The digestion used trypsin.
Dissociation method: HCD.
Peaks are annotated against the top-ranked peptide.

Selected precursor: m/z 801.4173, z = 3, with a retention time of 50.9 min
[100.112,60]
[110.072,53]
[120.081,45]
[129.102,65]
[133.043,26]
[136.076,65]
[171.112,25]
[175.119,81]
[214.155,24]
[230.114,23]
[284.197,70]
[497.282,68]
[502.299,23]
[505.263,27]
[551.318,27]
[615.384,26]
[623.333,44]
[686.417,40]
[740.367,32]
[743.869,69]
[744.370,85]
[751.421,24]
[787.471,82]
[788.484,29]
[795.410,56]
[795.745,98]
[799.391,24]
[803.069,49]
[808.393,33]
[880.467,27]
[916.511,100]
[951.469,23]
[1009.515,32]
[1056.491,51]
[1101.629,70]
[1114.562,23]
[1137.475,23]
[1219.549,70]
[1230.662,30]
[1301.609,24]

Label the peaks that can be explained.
{"175.119": "y1 +R", "502.299": "y4 +LVD", "615.384": "y5 +L", "686.417": "y6 +A", "787.471": "y7 +T", "916.511": "y8 +E", "1101.629": "y10 +GK", "551.318": "y10(2+)", "1230.662": "y11 +E", "623.333": "b5", "751.421": "b6 +K", "880.467": "b7 +E", "1009.515": "b8 +E", "505.263": "b8(2+)", "1301.609": "b10 +YE", "743.869": "b12(2+) +GK", "808.393": "b13(2+) +E", "1114.562": "b19(2+)", "799.391": "b13-18(2+)", "795.410": "precursor-18(3+)", "795.745": "precursor-17(3+)", "120.081": "Imm-F", "136.076": "Imm-Y", "744.370": "b12(2+) 13C"}

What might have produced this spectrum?
  RFTAFKEEYEGKETALLVDR 99%